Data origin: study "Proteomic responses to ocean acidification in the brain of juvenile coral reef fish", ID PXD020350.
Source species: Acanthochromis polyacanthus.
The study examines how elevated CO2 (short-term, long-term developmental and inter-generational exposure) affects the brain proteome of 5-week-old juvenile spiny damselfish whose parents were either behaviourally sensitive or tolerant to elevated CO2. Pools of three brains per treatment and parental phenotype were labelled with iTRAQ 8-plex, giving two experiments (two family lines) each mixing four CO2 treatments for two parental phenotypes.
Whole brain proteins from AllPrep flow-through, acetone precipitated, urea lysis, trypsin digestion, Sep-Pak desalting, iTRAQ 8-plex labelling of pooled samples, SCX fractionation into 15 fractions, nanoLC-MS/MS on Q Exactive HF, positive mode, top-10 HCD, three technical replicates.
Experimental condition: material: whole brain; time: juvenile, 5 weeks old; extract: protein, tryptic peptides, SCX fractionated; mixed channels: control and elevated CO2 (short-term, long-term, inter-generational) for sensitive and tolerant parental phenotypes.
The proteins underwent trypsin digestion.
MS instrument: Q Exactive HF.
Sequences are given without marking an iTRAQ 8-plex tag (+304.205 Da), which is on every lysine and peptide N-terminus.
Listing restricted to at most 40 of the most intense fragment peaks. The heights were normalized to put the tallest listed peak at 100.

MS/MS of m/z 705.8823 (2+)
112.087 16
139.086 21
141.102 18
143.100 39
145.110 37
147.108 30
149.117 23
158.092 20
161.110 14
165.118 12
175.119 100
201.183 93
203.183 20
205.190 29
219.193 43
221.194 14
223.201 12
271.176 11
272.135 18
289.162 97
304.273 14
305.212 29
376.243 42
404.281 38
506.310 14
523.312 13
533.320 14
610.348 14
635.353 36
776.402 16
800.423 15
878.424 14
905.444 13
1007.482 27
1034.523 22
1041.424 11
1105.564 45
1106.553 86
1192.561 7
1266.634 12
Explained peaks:
ion	m/z
y1 +R	175.119
y4 +FAL	506.310
y5 +E	635.353
y7 +QD	878.424
y8 +E	1007.482
b1 +V	404.281
b2 +E	533.320
b4 +QD	776.402
b5 +E	905.444
y1-NH3	158.092
y2-NH3	271.176
b6-H2O	1034.523
b7-H2O	1105.564
Imm-R-NH3	112.087
cleaved tag	305.212
Peptide matches:
1. VEQDEFALR (99%)
Calculated monoisotopic mass: 1409.7457 Da; Precursor mass error: +3.0 ppm; Cleavages seen: 5 of 8; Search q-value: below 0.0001; Stretches of unproven order: Q3-D4, F6-L8